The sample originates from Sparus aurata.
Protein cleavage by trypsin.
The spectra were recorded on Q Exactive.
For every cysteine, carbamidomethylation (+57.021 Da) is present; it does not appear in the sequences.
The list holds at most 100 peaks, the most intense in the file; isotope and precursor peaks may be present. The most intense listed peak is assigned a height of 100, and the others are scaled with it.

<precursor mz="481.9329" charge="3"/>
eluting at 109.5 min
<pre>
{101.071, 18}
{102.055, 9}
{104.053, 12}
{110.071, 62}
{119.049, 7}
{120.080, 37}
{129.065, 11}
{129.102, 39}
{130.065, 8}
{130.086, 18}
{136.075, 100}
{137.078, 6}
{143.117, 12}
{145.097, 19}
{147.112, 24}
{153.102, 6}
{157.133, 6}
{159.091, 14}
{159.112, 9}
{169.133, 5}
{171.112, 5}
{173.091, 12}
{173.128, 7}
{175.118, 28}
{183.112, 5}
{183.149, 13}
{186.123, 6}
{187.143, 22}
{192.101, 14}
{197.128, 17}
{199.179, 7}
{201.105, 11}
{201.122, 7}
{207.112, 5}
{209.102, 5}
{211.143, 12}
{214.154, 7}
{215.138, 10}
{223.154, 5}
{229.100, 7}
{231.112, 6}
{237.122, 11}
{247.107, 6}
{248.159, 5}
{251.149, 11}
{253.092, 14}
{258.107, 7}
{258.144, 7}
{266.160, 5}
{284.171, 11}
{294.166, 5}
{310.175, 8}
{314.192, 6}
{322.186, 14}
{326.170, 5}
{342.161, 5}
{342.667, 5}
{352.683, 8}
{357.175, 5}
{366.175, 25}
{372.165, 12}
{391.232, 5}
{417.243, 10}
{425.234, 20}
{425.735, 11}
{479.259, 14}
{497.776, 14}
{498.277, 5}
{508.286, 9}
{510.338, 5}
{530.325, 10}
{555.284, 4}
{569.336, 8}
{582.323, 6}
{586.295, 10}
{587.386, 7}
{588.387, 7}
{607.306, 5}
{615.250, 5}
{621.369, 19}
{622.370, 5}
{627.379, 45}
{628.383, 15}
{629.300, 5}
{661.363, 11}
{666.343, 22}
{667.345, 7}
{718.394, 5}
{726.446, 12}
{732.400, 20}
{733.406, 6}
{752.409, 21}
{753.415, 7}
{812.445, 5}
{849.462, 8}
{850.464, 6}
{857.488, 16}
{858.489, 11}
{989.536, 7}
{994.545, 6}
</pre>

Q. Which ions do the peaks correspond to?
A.
147.112  y1 +K
310.175  y2 +Y
666.343  y6
253.092  b2 +DH
366.175  b3 +L
479.259  b4 +L
129.102  y1-H2O
130.086  y1-NH3
391.232  y3-H2O
661.363  b6-H2O
258.107  int. GAE
357.175  int. VGAE
102.055  imm(E)
110.071  imm(H)
136.075  imm(Y)
137.078  imm(Y) iso1
667.345  y6 iso1

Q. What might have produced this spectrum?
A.
1. DHLLLSVGAEVYK (confidence 99%)

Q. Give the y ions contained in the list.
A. y1, y2 and y6.

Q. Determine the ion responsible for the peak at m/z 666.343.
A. The peak at m/z 666.343 is assigned to y6, which represents the last 6 residues (GAEVYK), charge 1+.

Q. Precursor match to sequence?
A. The calculated value is m/z 481.9329, and the resulting error is 0.0 ppm.

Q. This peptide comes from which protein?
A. Si:ch211-210b2.2 (LOC115569421, A0A671TIB5), residues 498 to 510.